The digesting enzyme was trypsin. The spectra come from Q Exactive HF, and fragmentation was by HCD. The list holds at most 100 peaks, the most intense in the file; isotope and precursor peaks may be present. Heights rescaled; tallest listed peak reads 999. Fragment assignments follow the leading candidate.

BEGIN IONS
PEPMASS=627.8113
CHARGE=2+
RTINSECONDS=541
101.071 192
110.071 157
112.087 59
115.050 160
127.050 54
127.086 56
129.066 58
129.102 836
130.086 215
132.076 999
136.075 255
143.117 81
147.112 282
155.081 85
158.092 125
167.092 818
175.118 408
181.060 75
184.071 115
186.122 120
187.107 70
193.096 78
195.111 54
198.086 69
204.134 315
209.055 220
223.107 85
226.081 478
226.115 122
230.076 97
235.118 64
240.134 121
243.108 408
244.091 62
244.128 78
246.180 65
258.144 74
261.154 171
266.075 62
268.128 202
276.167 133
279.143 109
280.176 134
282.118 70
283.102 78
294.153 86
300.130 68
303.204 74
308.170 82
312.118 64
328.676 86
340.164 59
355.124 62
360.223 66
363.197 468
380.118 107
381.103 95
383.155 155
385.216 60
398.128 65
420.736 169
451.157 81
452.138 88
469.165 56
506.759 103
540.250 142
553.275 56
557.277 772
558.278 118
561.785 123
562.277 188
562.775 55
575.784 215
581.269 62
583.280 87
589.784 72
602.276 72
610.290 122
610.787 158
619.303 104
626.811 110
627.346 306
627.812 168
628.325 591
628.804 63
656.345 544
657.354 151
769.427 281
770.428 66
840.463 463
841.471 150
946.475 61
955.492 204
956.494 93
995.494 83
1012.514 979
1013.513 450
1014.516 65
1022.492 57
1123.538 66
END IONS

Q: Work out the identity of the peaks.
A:
175.118	y1+
276.167	y2+
363.197	y3+
557.277	y4+
656.345	y5+
328.676	y5++
769.427	y6+
385.216	y6++
840.463	y7+
420.736	y7++
955.492	y8+
1012.514	y9+
506.759	y9++
243.108	b2+
300.130	b3+
158.092	y1-NH3+
540.250	y4-NH3+
995.494	y9-NH3+
1123.538	y10-NH3+
561.785	y10-H2O++
562.277	y10-NH3++
226.081	b2-NH3+
282.118	b3-H2O+
283.102	b3-NH3+
398.128	b4-NH3+
469.165	b5-NH3+
581.269	b6-H2O+
619.303	precursor-NH3++
627.812	precursor++
244.091	internal-GDA
294.153	internal-VH(cam)
101.071	imm Q
110.071	imm H
112.087	imm R-NH3
558.278	y4+ iso1
562.775	y10-NH3++ iso1
657.354	y5+ iso1
770.428	y6+ iso1
841.471	y7+ iso1
956.494	y8+ iso1
1013.513	y9+ iso1
1014.516	y9+ iso2

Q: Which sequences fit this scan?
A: NQGDALVH(cam)STR
Certainty: 90%

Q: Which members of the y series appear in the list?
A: y1, y2, y3, y4, y5, y6, y7, y8 and y9.

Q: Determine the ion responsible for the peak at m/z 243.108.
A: mz=243.108; ion=b2+; description=the first 2 residues (NQ), charge 1+